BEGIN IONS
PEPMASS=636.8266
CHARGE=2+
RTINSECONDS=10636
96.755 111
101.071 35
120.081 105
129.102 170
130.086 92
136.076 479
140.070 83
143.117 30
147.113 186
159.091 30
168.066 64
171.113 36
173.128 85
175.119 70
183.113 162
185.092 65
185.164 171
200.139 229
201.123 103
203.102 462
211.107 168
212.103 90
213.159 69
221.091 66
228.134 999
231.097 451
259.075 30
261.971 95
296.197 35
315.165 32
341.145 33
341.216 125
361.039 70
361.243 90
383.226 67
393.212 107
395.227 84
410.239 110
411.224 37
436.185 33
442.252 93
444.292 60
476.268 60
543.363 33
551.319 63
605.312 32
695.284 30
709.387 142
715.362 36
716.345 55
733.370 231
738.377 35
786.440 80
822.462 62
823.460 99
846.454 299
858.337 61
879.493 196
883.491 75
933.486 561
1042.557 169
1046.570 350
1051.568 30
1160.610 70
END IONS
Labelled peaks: 147.113 y1, 395.227 y3, 551.319 y5, 709.387 y7, 879.493 y9, 1042.557 y10, 231.097 b2, 129.102 y1-H2O, 130.086 y1-NH3, 203.102 a2, 315.165 int. ASGV, 120.081 imm. F, 136.076 imm. Y
Interpretation: TEYGLASGVFTK
Certainty: 0.99
Molecular formula: C58H89N13O19
Precursor error: -0.9 ppm
Share of listed intensity explained: 31%
Probable co-eluting peptide: INLSIQEDTLK (2+), giving 228.134 b2, 341.216 b3, 361.243 y3, 476.268 y4, 605.312 y5, 733.370 y6, 846.454 y7, 933.486 y8, 1046.570 y9, 1160.610 y10

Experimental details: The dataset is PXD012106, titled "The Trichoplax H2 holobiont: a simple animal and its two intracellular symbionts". Sample from Trichoplax sp. H2. Conditions of this sample: material: whole animals. The proteins were cleaved with trypsin. Fragment spectra were generated by HCD and measured on Q Exactive.